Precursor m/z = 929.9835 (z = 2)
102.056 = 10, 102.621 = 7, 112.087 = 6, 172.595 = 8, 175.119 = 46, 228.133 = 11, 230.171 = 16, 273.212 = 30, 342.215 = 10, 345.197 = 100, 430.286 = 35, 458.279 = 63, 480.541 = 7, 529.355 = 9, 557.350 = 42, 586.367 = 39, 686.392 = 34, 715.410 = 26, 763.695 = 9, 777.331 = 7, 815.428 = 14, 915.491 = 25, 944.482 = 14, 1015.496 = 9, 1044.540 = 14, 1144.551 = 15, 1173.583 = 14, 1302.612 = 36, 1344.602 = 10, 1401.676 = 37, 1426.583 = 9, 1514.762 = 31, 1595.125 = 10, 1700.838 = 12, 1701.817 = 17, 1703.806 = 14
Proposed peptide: (tmt)-DLVEEEAEEAGVALR
ID confidence: 99%
Matched intensity: 82% | Backbone bonds with an ion: 11 of 14 | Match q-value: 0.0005 | From protein: Interleukin-1 receptor-associated kinase 1 (IRAK1, P51617) | Position in protein: 436-450 | Observed mass: 1857.952 Da | Residues the ladder does not order: A10-G11, V12-L14
Identified fragments: 102.056 [imm(E)], 112.087 [imm(R-NH3)], 175.119 [y1], 228.133 [int. AGV], 230.171 [whole tag], 342.215 [y3-NH3], 345.197 [b1], 430.286 [a2], 458.279 [b2], 529.355 [a3], 557.350 [b3], 586.367 [y6], 686.392 [b4], 715.410 [y7], 815.428 [b5], 915.491 [y9], 944.482 [b6], 1015.496 [b7], 1044.540 [y10], 1144.551 [b8], 1173.583 [y11], 1302.612 [y12], 1401.676 [b11], 1514.762 [y14]

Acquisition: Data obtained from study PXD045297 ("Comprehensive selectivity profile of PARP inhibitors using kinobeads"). Sample: Homo sapiens. Conditions of this sample: material: lysate mix of HEK293, K-562, HepG2 cells and placenta; method: kinobeads pull-down, TMT labelled. Protein digestion was performed with trypsin.